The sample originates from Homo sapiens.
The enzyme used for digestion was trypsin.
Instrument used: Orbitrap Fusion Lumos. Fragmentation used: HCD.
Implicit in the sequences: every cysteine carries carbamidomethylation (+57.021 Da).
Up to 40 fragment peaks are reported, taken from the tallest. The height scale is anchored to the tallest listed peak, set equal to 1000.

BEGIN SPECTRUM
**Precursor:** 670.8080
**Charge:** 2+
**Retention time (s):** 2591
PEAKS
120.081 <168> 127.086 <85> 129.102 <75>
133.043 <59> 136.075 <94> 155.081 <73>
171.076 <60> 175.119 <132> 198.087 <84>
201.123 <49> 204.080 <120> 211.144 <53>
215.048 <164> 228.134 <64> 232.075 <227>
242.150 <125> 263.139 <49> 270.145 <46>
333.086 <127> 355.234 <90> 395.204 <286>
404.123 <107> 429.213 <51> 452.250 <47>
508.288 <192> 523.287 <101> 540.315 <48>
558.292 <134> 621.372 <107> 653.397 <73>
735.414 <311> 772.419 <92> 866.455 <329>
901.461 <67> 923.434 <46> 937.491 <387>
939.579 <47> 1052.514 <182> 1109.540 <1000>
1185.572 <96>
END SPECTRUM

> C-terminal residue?
That is arginine (R).

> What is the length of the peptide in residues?
Residues: 12.

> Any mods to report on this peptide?
No, there is none to report.

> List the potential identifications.
- ACGDAMNLLGYR [99%]

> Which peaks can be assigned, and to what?
| m/z | ion |
|---|---|
| 133.04 | imm. C(cam) |
| 136.08 | imm. Y |
| 175.12 | y1+ |
| 204.08 | a2+ |
| 228.13 | int. NL |
| 232.08 | b2+ |
| 333.09 | int. CGD |
| 395.20 | y3+ |
| 404.12 | b4+ |
| 508.29 | y4+ |
| 621.37 | y5+ |
| 735.41 | y6+ |
| 866.46 | y7+ |
| 937.49 | y8+ |
| 1052.51 | y9+ |
| 1109.54 | y10+ |